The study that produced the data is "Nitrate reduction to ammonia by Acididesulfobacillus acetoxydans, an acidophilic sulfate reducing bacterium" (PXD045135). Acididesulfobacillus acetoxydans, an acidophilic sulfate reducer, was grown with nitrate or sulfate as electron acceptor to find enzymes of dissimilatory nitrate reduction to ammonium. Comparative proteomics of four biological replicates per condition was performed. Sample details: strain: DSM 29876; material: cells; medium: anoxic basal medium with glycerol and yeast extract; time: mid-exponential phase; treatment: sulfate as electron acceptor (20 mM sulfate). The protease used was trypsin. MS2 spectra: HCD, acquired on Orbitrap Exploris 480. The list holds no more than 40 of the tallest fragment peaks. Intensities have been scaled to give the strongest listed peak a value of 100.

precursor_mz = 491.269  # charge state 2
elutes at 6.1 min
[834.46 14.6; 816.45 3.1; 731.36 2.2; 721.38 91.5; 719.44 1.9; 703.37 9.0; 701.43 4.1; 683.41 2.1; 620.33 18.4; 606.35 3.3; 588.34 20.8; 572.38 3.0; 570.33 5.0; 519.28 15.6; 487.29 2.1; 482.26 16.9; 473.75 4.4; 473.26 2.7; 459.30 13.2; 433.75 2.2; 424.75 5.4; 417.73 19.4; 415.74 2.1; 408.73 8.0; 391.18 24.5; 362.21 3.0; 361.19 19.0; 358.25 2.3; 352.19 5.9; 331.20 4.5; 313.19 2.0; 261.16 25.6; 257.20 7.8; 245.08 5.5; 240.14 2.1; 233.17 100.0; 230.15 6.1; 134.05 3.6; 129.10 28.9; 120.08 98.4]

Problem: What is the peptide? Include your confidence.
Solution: FLTTKKED
Estimated confidence: 0.99

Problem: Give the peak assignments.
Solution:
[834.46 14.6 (y7); 816.45 3.1 (y7-18); 731.36 2.2 (none); 721.38 91.5 (y6); 719.44 1.9 (none); 703.37 9.0 (y6-18); 701.43 4.1 (none); 683.41 2.1 (none); 620.33 18.4 (y5); 606.35 3.3 (none); 588.34 20.8 (none); 572.38 3.0 (none); 570.33 5.0 (none); 519.28 15.6 (y4); 487.29 2.1 (int(TKKE)); 482.26 16.9 (parent-18^2); 473.75 4.4 (none); 473.26 2.7 (none); 459.30 13.2 (int(TTKK)); 433.75 2.2 (none); 424.75 5.4 (b7^2); 417.73 19.4 (y7^2); 415.74 2.1 (b7-18^2); 408.73 8.0 (y7-18^2); 391.18 24.5 (y3); 362.21 3.0 (b3); 361.19 19.0 (y6^2); 358.25 2.3 (int(TKK)); 352.19 5.9 (y6-18^2); 331.20 4.5 (int(TTK)); 313.19 2.0 (int(TTK-18)); 261.16 25.6 (b2); 257.20 7.8 (int(KK)); 245.08 5.5 (y2-18); 240.14 2.1 (none); 233.17 100.0 (a2); 230.15 6.1 (int(TK)); 134.05 3.6 (y1); 129.10 28.9 (none); 120.08 98.4 (imm F)]

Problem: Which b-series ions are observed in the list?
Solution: b2, b3 and b7.